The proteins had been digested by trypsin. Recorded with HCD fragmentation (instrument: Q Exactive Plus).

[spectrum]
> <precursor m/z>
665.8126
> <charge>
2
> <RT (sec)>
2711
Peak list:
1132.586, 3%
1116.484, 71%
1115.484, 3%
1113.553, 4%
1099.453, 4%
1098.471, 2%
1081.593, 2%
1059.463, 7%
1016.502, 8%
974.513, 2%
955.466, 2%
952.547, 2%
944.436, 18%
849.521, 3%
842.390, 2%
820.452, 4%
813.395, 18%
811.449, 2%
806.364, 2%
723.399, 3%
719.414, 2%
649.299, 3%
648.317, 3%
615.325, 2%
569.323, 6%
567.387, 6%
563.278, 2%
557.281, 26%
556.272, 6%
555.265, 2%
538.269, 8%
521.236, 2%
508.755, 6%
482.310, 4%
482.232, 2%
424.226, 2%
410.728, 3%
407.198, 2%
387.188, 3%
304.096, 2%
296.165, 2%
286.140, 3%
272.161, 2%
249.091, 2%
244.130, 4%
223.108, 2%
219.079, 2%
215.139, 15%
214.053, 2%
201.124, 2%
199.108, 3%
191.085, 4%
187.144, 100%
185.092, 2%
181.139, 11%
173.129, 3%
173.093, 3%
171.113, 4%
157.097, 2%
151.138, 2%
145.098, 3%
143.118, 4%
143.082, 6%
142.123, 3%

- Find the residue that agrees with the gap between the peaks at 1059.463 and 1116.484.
  That is a gap of 57.021, so it matches glycine (G) (residue mass 57.021).

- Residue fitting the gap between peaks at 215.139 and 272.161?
  The gap comes to 57.022. The residue that fits is glycine (G), residue mass 57.021.

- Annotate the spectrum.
  181.139 (y1); 296.165 (y2); 424.226 (y3); 538.269 (y4); 813.395 (y6); 407.198 (y6²⁺); 944.436 (y7); 1059.463 (y8); 1116.484 (y9); 215.139 (b2); 272.161 (b3); 387.188 (b4); 648.317 (y5-H2O); 649.299 (y5-NH3); 1098.471 (y9-H2O); 1099.453 (y9-NH3); 187.144 (a2); 143.118 (internal IG-CO); 171.113 (internal IG); 286.140 (internal IGD); 304.096 (internal GDM)

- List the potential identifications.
  TIGDMFQNQDR(+6.02)
ID confidence: almost certain, 99%

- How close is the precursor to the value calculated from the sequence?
  Theory gives m/z 665.8112; the error is then +2.1 ppm.